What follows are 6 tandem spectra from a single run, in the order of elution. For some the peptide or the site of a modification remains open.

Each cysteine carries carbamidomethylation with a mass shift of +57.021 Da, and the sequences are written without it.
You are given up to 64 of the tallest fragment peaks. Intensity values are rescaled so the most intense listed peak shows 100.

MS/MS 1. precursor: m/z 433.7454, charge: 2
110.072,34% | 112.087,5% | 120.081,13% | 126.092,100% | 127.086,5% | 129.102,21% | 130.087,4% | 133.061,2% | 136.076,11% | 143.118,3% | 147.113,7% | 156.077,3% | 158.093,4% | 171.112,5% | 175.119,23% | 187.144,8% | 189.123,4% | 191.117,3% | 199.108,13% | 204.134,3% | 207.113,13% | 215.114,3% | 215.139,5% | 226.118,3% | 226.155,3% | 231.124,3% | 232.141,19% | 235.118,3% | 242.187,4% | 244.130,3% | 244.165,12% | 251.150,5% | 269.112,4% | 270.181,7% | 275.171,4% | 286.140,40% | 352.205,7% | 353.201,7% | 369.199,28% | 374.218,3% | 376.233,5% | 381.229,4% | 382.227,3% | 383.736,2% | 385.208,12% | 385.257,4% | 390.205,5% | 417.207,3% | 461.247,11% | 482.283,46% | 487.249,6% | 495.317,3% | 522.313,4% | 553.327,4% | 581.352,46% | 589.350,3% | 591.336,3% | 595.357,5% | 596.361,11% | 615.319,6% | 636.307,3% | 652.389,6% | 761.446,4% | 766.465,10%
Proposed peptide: DK[Acetyl]VLHGR
Reliability: very high, 98%
Peak annotations:
110.07	imm H
112.09	imm R-NH3
126.09	imm K(ac)-NH3
143.12	imm K(ac)
158.09	y1-NH3
175.12	y1
215.11	y2-NH3
232.14	y2
242.19	internal K[Acetyl]V-CO
251.15	internal LH
269.11	b2-NH3
270.18	internal K[Acetyl]V
286.14	b2
369.20	y3
376.23	y6++
385.21	b3
482.28	y4
581.35	y5

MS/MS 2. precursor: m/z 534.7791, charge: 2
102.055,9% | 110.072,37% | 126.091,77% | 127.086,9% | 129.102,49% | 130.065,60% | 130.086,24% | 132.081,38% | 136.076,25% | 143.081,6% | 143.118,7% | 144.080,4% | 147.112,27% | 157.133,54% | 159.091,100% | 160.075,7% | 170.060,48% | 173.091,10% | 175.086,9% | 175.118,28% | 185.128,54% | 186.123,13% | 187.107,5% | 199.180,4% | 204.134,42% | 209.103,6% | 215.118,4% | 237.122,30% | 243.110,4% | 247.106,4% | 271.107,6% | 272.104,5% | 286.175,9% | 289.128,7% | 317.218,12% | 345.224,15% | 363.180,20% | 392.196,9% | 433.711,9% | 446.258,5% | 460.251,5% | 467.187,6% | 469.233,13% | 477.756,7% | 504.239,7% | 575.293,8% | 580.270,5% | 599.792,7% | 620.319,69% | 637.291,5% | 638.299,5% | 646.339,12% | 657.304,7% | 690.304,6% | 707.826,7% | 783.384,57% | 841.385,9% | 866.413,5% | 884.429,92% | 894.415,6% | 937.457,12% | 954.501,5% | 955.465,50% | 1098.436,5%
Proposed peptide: IATYSK[Acetyl]GMR
Reliability: high, 90%
Peak annotations:
126.09	imm K(ac)-NH3
136.08	imm Y
143.12	imm K(ac)
157.13	a2
175.12	y1
185.13	b2
286.18	b3
363.18	y3
392.20	y6++
433.71	y7-H2O++
469.23	y8-H2O++
620.32	y5
783.38	y6
866.41	y7-H2O
884.43	y7
937.46	y8-H2O
955.47	y8

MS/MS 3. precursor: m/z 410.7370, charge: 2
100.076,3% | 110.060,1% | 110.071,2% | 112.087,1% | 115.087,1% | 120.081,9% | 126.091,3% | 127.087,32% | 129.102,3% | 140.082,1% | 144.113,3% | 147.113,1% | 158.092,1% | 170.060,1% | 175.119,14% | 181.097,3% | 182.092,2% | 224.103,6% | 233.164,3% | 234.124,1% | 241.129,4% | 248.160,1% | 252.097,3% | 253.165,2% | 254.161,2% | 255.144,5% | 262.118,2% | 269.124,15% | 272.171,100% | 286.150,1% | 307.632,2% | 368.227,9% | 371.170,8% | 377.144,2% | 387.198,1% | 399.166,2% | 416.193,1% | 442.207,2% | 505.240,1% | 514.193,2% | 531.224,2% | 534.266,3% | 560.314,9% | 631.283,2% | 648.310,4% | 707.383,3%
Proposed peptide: LFGK[Acetyl]SAR
Reliability: low, 60%
Next best: something unlisted (low, 40%)
Peak annotations:
112.09	imm R-NH3
120.08	imm F
126.09	imm K(ac)-NH3
158.09	y1-NH3
175.12	y1
233.16	a2
560.31	y5
707.38	y6

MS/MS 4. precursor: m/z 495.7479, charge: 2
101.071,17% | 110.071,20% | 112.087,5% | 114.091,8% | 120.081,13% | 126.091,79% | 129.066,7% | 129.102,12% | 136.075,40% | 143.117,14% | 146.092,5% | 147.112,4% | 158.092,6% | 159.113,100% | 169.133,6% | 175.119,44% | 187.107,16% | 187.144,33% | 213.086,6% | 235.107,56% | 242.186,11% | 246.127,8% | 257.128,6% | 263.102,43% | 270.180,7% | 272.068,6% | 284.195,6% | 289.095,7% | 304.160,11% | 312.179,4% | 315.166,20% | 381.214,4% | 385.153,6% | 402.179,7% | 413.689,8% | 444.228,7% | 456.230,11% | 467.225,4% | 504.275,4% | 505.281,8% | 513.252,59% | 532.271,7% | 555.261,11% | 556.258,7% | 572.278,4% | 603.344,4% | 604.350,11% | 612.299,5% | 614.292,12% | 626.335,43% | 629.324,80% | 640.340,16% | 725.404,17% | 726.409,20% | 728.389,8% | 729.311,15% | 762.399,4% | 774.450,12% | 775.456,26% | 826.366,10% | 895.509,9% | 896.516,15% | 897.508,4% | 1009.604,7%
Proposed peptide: DFVPVEER
Reliability: high, 85%
Next best: something unlisted (very low, 15%)
Peak annotations:
112.09	imm R-NH3
120.08	imm F
158.09	y1-NH3
175.12	y1
235.11	a2
263.10	b2
304.16	y2
315.17	y5++
532.27	y4
612.30	y5-NH3
629.32	y5
728.39	y6

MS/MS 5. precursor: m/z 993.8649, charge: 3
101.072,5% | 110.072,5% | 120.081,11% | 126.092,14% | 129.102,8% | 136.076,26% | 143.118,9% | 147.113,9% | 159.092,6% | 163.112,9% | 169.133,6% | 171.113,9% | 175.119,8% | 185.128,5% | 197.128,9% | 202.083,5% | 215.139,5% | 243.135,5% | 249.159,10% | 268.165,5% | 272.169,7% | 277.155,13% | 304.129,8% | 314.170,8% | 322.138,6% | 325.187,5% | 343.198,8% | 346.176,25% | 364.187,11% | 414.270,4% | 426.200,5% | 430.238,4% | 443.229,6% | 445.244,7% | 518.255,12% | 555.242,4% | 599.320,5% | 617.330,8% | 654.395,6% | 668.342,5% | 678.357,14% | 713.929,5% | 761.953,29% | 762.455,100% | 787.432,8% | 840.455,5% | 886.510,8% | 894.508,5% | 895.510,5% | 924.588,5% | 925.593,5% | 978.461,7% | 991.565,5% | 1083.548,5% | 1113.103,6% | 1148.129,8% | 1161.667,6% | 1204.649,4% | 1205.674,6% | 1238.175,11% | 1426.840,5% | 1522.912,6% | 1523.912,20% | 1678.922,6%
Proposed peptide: GLSNAEIAADLFVSETTVK[Acetyl]THVGHVLTK
Reliability: high, 90%
Peak annotations:
110.07	imm H
120.08	imm F
126.09	imm K(ac)-NH3
129.10	y1-H2O
143.12	a2
147.11	y1
171.11	b2
426.20	b5-NH3
443.23	b5
555.24	b6-NH3
654.40	y6
787.43	y14-H2O++
991.57	y9
1148.13	y21++
1161.67	y10
1204.65	y22++
1678.92	y15

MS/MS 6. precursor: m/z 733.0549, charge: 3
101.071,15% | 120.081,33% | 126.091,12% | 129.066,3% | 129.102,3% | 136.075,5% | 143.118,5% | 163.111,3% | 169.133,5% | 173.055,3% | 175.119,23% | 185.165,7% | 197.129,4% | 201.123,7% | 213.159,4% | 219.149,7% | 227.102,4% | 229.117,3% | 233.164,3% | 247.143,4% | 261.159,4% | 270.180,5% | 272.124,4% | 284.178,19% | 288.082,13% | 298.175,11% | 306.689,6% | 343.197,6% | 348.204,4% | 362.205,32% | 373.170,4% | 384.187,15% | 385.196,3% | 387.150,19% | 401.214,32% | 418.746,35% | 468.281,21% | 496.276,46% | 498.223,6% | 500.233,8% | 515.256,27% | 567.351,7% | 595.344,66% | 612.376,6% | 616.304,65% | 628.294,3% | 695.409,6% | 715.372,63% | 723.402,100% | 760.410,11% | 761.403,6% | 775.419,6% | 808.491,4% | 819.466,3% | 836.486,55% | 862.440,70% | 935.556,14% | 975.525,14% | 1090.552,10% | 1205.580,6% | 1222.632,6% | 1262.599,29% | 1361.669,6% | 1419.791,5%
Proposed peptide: no peptide assigned

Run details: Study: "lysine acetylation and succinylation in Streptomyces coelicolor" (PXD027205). The specimen is from Streptomyces coelicolor. Mycelium from TSB with 50 mM glucose was lysed in urea buffer with deacetylase inhibitors, TCA-precipitated and trypsin-digested. Acetyl- or succinyl-lysine peptides were enriched with antibody beads and run by nanoLC-MS/MS, data-dependent top 20, on a Q Exactive Orbitrap. The sample: strain: M145; material: mycelium cells; medium: TSB with 50 mM glucose; time: log phase, 2 days. Proteins were cut into peptides with trypsin. Instrument = Q Exactive HF-X; fragmentation = HCD.